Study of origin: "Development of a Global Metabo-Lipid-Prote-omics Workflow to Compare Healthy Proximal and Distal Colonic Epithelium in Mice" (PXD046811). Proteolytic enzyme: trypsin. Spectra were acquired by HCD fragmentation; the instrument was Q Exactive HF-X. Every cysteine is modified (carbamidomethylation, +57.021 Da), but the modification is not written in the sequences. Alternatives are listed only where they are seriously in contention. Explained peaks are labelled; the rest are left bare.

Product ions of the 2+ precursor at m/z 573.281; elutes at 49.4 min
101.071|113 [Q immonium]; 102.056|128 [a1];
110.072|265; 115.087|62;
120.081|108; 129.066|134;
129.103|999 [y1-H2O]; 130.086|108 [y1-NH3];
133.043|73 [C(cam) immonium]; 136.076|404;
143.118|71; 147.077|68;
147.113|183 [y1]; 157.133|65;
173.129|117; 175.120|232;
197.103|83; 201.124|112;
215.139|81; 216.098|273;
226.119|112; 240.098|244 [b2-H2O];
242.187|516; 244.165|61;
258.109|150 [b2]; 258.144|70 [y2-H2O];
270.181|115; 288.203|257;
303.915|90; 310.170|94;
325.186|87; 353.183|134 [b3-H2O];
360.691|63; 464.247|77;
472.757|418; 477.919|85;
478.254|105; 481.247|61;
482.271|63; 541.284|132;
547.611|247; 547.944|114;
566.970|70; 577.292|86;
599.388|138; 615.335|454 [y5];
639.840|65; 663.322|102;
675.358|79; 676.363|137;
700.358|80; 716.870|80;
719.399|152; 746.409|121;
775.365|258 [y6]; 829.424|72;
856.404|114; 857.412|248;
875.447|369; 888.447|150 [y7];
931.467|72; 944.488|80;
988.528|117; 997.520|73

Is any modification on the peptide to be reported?
Modifications to report: none.

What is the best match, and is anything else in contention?
- EQICPLEEK [firm]

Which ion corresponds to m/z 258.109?
The peak at m/z 258.109 belongs to b2, i.e. the first 2 residues (EQ), charge 1+.

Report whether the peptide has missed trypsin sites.
Missed sites: 0.

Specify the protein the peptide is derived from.
Isoform 2 of Dedicator of cytokinesis protein 9 (Dock9, Q8BIK4-2), residues 2087 to 2095; the same sequence is also encoded elsewhere (other genes: 2).